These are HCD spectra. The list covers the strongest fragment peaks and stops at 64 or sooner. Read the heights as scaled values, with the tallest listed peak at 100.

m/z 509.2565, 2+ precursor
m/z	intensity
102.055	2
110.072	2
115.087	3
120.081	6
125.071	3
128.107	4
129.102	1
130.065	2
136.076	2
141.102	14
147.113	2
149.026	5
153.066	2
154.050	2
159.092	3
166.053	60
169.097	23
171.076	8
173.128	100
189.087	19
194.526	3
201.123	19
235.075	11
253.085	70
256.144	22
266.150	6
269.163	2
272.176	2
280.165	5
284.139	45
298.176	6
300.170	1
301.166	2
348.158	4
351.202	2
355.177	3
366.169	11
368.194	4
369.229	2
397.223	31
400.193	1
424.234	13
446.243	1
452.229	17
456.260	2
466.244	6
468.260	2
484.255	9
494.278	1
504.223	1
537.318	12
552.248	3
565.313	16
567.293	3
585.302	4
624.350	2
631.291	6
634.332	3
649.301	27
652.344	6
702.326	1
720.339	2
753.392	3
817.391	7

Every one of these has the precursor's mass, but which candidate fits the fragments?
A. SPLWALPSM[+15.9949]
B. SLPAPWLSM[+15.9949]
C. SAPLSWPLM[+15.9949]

Option B. Matched b and y ions per candidate: 5 for A, 10 for B and 2 for C.

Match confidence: 0.99
Identified fragments: {"y1-CH4SO": 102.055, "PA-CO internal": 141.102, "imm W": 159.092, "y1": 166.053, "PA internal": 169.097, "a2": 173.128, "y2-CH4SO": 189.087, "b2": 201.123, "y2-H2O": 235.075, "y2": 253.085, "PW-CO internal": 256.144, "PAP internal": 266.150, "WL-CO internal": 272.176, "b3-H2O": 280.165, "PW internal": 284.139, "b3": 298.176, "WL internal": 300.170, "y3-H2O": 348.158, "b4-H2O": 351.202, "APW internal": 355.177, "y3": 366.169, "PWL internal": 397.223, "PAPW internal": 452.229, "APWL internal": 468.260, "PWLS internal": 484.255, "y4": 552.248, "PAPWL internal": 565.313, "y5-CH4SO": 585.302, "a6": 624.350, "y5-H2O": 631.291, "b6-H2O": 634.332, "y5": 649.301, "b6": 652.344, "y6-H2O": 702.326, "y6": 720.339, "y7-CH4SO": 753.392, "y7": 817.391}